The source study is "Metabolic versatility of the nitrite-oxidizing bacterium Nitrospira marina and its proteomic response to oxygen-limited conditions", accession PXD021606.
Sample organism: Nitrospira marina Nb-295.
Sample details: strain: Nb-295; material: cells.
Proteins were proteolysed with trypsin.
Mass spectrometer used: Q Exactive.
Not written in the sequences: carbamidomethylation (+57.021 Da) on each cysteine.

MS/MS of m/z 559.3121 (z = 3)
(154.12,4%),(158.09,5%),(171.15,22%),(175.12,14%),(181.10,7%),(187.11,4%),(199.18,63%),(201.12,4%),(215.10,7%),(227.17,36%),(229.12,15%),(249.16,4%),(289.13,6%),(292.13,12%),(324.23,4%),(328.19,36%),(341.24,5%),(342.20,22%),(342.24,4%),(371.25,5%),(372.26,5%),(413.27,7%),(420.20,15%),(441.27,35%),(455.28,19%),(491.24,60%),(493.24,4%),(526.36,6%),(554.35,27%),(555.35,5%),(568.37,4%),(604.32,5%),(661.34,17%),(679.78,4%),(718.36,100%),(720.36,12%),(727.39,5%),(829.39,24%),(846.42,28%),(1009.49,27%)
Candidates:
1. LIVDLIYQGGIANMR, firm, 99%
Molecular formula: C75H126N20O21S | Calculated monoisotopic mass: 1674.9127 Da | Matched intensity: 80% | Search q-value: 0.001 | Order not shown by the fragments: V3-D4, N13-M14
Annotated peaks:
(154.12,4%) <?>,(158.09,5%) <y1-NH3>,(171.15,22%) <?>,(175.12,14%) <y1>,(181.10,7%) <?>,(187.11,4%) <internal VD-CO>,(199.18,63%) <a2>,(201.12,4%) <internal DL-CO>,(215.10,7%) <internal VD>,(227.17,36%) <b2>,(229.12,15%) <internal DL>,(249.16,4%) <?>,(289.13,6%) <y2-NH3>,(292.13,12%) <internal YQ>,(324.23,4%) <?>,(328.19,36%) <internal IVD>,(341.24,5%) <?>,(342.20,22%) <?>,(342.24,4%) <?>,(371.25,5%) <?>,(372.26,5%) <?>,(413.27,7%) <a4>,(420.20,15%) <y3>,(441.27,35%) <b4>,(455.28,19%) <?>,(491.24,60%) <y4>,(493.24,4%) <?>,(526.36,6%) <a5>,(554.35,27%) <b5>,(555.35,5%) <?>,(568.37,4%) <?>,(604.32,5%) <y5>,(661.34,17%) <y6>,(679.78,4%) <?>,(718.36,100%) <y7>,(720.36,12%) <?>,(727.39,5%) <?>,(829.39,24%) <y8-NH3>,(846.42,28%) <y8>,(1009.49,27%) <y9>